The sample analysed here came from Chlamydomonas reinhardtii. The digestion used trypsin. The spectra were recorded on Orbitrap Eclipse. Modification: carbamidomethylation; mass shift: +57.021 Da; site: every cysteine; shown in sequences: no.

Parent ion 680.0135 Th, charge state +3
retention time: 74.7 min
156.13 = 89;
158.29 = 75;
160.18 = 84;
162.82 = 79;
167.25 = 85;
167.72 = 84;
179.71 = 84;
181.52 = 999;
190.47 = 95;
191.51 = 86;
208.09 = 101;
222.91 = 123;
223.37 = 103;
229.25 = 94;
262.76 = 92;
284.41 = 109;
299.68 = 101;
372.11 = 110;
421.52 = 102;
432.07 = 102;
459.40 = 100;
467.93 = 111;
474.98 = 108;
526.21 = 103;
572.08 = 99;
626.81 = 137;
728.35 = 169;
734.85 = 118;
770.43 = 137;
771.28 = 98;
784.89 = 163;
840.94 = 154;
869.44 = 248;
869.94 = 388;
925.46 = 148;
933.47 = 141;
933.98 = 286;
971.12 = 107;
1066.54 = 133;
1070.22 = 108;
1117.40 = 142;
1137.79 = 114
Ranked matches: {"ATQGILAMWEKNLMFER": "90%"}
Molecular formula: C91H144N24O25S2
Calculated monoisotopic mass: 2037.0176 Da
Error: +0.5 ppm
Intensity explained: 24%
Bond coverage: 5 of 16
Neutral mass: 2037.019 Da
Order taken from the database: A1-T2, I5-M8, E10-R17
Assigned peaks: 626.81 -> y9^2, 840.94 -> y13^2, 869.44 -> y14^2, 869.94 -> y14^2 isotope, 933.47 -> y15^2, 933.98 -> y15^2 isotope, 1066.54 -> y8